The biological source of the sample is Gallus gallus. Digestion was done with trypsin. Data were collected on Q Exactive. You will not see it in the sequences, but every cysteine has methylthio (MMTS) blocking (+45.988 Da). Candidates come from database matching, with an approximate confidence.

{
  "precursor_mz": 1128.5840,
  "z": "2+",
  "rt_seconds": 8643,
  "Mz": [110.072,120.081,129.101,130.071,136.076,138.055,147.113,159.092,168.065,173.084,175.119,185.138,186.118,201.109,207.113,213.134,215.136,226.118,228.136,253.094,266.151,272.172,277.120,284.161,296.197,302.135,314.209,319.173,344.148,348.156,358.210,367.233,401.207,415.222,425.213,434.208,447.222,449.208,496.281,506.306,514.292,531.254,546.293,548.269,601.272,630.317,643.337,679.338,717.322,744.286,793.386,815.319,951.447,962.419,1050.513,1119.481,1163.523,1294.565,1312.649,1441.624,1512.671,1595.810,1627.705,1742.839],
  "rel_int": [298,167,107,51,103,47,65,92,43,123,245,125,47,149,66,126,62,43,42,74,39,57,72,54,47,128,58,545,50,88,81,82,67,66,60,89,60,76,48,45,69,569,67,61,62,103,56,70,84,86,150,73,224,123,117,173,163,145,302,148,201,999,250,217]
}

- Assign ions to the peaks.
  120.08 → immonium F
136.08 → immonium Y
175.12 → y1
266.15 → int PSV-H2O
277.12 → int EF
284.16 → int PSV
296.20 → b3-H2O
302.14 → int TAE
314.21 → b3
319.17 → y3
348.16 → int AEF
367.23 → b4-H2O
415.22 → int LTAE
447.22 → int PSVY
496.28 → b5-H2O
514.29 → b5
531.25 → y5
546.29 → int PSVYV
630.32 → y6
643.34 → b6-H2O
793.39 → y7
951.45 → y9
1050.51 → y10
1312.65 → y12
1595.81 → y15

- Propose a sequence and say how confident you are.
  VLTAEFPSVYVVSAYVPN(+0.98)SGR
Estimated probability: 99%